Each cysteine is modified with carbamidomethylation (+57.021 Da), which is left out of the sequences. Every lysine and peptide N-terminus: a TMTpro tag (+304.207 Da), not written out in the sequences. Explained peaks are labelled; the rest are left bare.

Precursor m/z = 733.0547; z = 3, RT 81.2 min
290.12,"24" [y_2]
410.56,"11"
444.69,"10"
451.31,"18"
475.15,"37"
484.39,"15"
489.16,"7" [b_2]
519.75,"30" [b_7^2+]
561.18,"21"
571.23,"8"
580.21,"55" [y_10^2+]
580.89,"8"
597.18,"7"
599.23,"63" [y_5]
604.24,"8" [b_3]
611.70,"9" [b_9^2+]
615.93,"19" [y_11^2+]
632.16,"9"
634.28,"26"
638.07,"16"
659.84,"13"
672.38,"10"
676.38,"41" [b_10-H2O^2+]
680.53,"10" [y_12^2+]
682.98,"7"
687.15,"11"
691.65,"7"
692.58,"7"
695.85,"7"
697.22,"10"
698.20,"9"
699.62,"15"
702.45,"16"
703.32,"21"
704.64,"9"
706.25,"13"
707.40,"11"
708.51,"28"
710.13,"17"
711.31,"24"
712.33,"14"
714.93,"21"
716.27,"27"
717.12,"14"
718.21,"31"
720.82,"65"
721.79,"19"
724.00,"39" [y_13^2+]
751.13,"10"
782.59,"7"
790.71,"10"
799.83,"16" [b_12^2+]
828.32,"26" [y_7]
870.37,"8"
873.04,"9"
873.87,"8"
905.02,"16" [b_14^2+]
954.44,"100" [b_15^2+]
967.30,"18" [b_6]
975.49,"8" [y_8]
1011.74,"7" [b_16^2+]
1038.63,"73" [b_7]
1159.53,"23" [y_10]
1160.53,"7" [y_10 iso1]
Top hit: ALDFSEAPSFTQPLVN[+0.9840]R - firm, 98%
Modifications: deamidation on N16 | Formula: C93[13C]7H154N22[15N]2O31 | Mass error: +1.6 ppm | Share of listed intensity explained: 48% | Backbone bonds with an ion: 12 of 16 | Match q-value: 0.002 | From protein: Myosin-binding protein C, cardiac-type (MYBPC3, Q14896) | Measured neutral mass: 2196.142 Da

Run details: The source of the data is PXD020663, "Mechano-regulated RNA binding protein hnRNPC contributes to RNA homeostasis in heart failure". The biological material was derived from Homo sapiens. Proteolytic enzyme: trypsin. Data were collected with CID fragmentation on Orbitrap Fusion Lumos. Expect fragment mass errors of up to 0.5 m/z.